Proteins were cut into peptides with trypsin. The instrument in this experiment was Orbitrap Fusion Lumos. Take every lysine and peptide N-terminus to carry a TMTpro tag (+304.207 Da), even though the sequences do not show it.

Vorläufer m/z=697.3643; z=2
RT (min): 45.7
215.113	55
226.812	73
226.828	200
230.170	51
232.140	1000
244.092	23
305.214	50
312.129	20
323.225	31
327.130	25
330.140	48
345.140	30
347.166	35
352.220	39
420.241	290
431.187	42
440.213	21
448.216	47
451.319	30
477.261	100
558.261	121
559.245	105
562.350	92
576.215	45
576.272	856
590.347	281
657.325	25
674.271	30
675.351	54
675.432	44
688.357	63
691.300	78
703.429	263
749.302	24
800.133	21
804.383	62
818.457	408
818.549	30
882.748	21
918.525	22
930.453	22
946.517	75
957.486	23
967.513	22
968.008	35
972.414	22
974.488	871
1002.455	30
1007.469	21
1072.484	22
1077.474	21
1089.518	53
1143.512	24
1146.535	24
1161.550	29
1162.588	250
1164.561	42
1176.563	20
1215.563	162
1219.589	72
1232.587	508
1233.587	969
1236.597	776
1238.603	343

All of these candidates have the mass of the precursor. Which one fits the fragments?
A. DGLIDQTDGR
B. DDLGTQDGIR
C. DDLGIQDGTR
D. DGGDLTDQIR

The answer is A. Matching b and y ions: 14 for A, 3 for B, 7 for C and 4 for D.

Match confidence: 0.99
Identified fragments:
215.113 y2-NH3
232.140 y2
244.092 int DQ
305.214 tag ion
327.130 int DQT-H2O
330.140 y3-NH3
345.140 int DQT
347.166 y3
420.241 b1
431.187 y4-NH3
448.216 y4
477.261 b2
558.261 y5-H2O
559.245 y5-NH3
562.350 a3
576.272 y5
590.347 b3
674.271 y6-NH3
675.432 a4
688.357 prec-H2O++
691.300 y6
703.429 b4
804.383 y7
818.457 b5
918.525 a6
946.517 b6
974.488 y9
1162.588 b8